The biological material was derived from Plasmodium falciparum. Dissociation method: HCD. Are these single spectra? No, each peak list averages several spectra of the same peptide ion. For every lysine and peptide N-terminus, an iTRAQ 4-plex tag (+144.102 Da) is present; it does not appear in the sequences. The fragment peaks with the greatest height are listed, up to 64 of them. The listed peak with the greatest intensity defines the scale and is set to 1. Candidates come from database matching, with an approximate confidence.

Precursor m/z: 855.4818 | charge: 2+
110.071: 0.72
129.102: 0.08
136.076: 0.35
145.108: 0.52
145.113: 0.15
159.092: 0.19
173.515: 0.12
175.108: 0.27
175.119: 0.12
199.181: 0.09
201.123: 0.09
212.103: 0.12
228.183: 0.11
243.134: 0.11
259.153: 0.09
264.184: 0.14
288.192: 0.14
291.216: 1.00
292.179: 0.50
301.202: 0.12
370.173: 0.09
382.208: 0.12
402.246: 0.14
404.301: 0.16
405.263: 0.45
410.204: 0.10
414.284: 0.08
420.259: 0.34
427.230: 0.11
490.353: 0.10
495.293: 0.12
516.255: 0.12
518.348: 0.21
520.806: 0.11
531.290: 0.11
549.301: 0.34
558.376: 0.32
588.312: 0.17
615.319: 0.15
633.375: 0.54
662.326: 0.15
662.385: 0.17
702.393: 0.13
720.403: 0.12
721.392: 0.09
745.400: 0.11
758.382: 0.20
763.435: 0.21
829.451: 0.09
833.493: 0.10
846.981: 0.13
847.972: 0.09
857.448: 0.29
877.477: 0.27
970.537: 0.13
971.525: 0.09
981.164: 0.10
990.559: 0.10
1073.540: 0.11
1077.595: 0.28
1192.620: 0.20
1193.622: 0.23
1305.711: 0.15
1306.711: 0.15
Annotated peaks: y1 291.216, y2 420.259, y3 549.301, y4 662.385, y5 763.435, y6 877.477, y7 990.559, y8 1077.595, y9 1192.620, y10 1305.711, b1 292.179, b2 405.263, b3 518.348, b4 633.375, b5 720.403, b6 833.493, y2-H2O 402.246, y3-H2O 531.290, b5-H2O 702.393, a1 264.184, a3 490.353, internal SL 201.123, internal IE 243.134, cleaved tag 145.108, y9 isotope 1193.622, y10 isotope 1306.711
Peptide candidates: {"FLLDSLNTIEEK": "confident, 99%"}
Modified residues: only the fixed ones | Formula: C72[13C]6H128N16[15N]2O24 | Monoisotopic mass: 1708.9491 Da | Bonds covered: 11 of 11